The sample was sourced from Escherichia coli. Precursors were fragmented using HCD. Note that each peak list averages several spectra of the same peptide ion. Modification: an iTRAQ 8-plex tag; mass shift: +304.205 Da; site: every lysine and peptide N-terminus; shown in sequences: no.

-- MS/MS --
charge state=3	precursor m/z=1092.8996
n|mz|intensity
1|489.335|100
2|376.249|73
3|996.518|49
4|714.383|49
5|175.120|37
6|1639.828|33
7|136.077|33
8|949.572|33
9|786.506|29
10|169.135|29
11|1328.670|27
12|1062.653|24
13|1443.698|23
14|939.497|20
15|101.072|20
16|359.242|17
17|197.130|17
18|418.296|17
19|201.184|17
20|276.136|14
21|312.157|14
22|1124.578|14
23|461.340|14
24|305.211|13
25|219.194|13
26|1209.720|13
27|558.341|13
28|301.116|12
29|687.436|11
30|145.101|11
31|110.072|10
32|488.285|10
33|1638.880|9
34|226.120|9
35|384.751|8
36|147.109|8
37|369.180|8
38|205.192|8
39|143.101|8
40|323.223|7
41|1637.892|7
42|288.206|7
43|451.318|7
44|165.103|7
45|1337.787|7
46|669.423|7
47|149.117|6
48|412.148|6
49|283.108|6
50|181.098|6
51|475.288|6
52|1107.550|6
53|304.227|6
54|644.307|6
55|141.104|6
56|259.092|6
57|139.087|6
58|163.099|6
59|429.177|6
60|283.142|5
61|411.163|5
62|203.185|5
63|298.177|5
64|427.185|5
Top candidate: AIPTVYLFQN[Deamidated]GQPVDGFQGPQPEEAIR
Match probability: 0.99
Next best: none
Theoretical neutral mass: 3275.6769 Da | Backbone bonds with an ion: 19 of 26 | Source protein: Chaperedoxin (cnoX, P77395) | Residues: 77-103 | Organism: Escherichia coli | Order not fixed by the main ion series: P3-T4, N10-Q12, P13-V14, G16-F17, P20-Q21, P22-E23
Fragment assignments:
b2	489.34
b1	376.25
y9	996.52
y6	714.38
y1	175.12
y15	1639.83
Y immonium	136.08
b6	949.57
b5	786.51
int(PV-CO)	169.14
y12	1328.67
b7	1062.65
y13	1443.70
y8	939.50
Q immonium	101.07
y3	359.24
int(PV)	197.13
int(FQ)	276.14
int(PVD)	312.16
y10	1124.58
a2	461.34
whole tag	305.21
b8	1209.72
int(QN[Deamidated]G)	301.12
b4	687.44
y4	488.29
b12 isotope	1638.88
int(QP)	226.12
int(PVDG)	369.18
b12	1637.89
y2	288.21
b9	1337.79
b4-H2O	669.42
y10-NH3	1107.55
int(PVDGFQ)	644.31
int(EE)	259.09
int(QN[Deamidated]GQ)	429.18
int(GQP)	283.14
int(PTV)	298.18
int(PEEA)	427.19